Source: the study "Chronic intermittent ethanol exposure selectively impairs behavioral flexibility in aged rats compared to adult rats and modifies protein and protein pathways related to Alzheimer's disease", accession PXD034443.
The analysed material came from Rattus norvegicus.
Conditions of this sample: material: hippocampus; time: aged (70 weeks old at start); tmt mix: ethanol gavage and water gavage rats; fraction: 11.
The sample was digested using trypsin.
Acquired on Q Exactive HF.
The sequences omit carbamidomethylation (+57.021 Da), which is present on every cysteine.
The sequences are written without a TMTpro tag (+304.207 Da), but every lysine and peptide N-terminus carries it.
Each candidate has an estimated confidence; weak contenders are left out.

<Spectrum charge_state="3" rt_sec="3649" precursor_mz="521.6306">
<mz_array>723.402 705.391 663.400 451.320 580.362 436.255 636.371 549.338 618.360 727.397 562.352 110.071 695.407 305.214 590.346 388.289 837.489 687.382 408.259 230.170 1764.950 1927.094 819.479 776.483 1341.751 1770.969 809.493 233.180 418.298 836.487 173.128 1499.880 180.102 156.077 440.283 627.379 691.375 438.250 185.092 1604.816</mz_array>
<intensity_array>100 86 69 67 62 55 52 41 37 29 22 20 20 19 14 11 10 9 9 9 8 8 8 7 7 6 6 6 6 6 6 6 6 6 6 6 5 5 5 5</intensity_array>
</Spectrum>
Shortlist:
1. MLSSIM[Oxidation]EK | 99%
Mods: oxidation on M6 | Cleavages seen: 7 of 7 | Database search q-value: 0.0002
Interpreted peaks:
305.214 tag ion
408.259 a1
436.255 b1
451.320 y1
549.338 b2
562.352 y2-H2O
580.362 y2
618.360 b3-H2O
636.371 b3
663.400 y3-CH4SO
695.407 a4
705.391 b4-H2O
723.402 b4
727.397 y3
776.483 y4-CH4SO
836.487 b5